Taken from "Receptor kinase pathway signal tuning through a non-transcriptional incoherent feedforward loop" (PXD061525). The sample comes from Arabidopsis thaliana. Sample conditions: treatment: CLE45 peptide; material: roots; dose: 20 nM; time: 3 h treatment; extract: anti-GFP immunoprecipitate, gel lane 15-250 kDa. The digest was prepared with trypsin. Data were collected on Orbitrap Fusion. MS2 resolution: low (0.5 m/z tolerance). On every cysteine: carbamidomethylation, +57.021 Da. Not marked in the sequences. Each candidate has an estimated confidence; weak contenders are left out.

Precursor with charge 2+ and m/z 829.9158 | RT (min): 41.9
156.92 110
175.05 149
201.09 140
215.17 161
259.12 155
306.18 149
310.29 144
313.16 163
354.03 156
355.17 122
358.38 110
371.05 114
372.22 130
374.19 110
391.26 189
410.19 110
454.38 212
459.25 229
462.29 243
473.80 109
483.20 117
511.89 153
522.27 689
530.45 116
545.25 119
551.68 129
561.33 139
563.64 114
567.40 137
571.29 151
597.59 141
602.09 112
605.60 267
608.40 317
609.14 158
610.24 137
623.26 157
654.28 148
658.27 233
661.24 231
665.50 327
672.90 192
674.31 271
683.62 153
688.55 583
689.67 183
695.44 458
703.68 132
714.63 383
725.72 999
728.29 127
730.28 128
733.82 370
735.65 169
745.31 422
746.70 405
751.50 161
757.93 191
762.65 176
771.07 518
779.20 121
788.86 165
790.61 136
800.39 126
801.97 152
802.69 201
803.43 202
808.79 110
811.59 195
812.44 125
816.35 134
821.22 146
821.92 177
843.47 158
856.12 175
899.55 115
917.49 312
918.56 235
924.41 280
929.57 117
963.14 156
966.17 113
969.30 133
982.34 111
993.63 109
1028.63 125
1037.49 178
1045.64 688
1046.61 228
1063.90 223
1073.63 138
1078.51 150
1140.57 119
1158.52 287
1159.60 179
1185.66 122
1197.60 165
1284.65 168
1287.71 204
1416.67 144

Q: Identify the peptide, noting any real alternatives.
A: EIEELQDQLVASER, 99%

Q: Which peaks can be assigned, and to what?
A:
| m/z | ion |
|---|---|
| 175.05 | y1 |
| 215.17 | a2 |
| 372.22 | b3 |
| 374.19 | y3-NH3 |
| 391.26 | y3 |
| 462.29 | y4 |
| 483.20 | b4-H2O |
| 561.33 | y5 |
| 674.31 | y6 |
| 821.22 | parent-H2O 2+ |
| 917.49 | y8 |
| 918.56 | y8 M+1 |
| 1045.64 | y9 |
| 1046.61 | y9 M+1 |
| 1158.52 | y10 |
| 1159.60 | y10 M+1 |
| 1197.60 | b10 |
| 1287.71 | y11 |
| 1416.67 | y12 |